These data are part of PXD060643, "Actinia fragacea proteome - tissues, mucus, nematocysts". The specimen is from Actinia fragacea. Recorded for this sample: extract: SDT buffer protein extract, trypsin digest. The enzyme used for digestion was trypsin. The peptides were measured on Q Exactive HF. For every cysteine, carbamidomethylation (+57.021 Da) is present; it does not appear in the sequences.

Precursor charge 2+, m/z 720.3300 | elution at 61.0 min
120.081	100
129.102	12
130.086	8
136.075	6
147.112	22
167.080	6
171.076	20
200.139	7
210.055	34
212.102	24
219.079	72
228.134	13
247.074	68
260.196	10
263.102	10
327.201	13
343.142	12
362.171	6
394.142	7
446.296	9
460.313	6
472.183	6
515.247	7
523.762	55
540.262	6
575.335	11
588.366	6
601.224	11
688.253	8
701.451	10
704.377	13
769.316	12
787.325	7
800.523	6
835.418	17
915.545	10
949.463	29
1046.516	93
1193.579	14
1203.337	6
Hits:
#1 DMFPNMEESVIK - 99%
Modifications: none | Molecular formula: C62H98N14O21S2 | Theoretical neutral mass: 1438.6472 Da | Mass error: -1.2 ppm | Explained intensity: 76% | Bonds covered: 9 of 11 | Protein: Toll-interacting protein-like (LOC116294132, A0A6P8HR13) | Residues: 249-260 | Neutral mass: 1438.645 Da
Peak identities:
120.081	100 "Imm-F"
129.102	12 "y1-H2O"
130.086	8 "y1-NH3"
136.075	6 "?"
147.112	22 "y1"
167.080	6 "?"
171.076	20 "?"
200.139	7 "?"
210.055	34 "?"
212.102	24 "int. PN"
219.079	72 "a2"
228.134	13 "?"
247.074	68 "b2"
260.196	10 "y2"
263.102	10 "?"
327.201	13 "?"
343.142	12 "int. PNM"
362.171	6 "?"
394.142	7 "b3"
446.296	9 "y4"
460.313	6 "?"
472.183	6 "int. PNME"
515.247	7 "y9-NH3++"
523.762	55 "y9++"
540.262	6 "?"
575.335	11 "y5"
588.366	6 "?"
601.224	11 "int. PNMEE"
688.253	8 "?"
701.451	10 "?"
704.377	13 "y6"
769.316	12 "?"
787.325	7 "?"
800.523	6 "?"
835.418	17 "y7"
915.545	10 "?"
949.463	29 "y8"
1046.516	93 "y9"
1193.579	14 "y10"
1203.337	6 "?"